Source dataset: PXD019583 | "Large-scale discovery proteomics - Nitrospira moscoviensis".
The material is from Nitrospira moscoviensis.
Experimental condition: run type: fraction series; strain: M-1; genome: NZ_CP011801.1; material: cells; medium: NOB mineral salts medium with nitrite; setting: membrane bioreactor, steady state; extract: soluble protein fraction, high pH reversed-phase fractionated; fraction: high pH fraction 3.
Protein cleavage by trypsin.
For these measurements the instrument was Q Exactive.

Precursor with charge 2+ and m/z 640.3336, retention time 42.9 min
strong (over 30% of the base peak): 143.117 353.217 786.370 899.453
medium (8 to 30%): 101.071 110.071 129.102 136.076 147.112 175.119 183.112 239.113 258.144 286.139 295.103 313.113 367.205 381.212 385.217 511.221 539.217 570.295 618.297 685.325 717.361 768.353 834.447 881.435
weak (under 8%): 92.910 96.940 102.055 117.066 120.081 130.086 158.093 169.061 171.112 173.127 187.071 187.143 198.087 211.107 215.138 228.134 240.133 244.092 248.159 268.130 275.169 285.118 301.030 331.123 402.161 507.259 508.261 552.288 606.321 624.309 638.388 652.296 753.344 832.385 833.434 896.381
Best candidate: (-17.03)-QVGIITDNAHTK [almost certain, 99%]
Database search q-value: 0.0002
From protein: Aspartokinase (lysC, A0A0K2GIY5)
Location: 99-110
Protein's organism: Nitrospira moscoviensis
Assignments: 101.071 = imm. Q, 110.071 = imm. H, 129.102 = y1-H2O, 130.086 = y1-NH3, 147.112 = y1, 183.112 = a2, 211.107 = b2, 240.133 = a3, 248.159 = y2, 268.130 = b3, 313.113 = internal TDN-H2O, 331.123 = internal TDN, 353.217 = a4, 367.205 = y3-H2O, 381.212 = b4, 385.217 = y3, 402.161 = internal TDNA, 552.288 = y5-H2O, 570.295 = y5, 685.325 = y6, 768.353 = y7-H2O, 786.370 = y7, 881.435 = y8-H2O, 899.453 = y8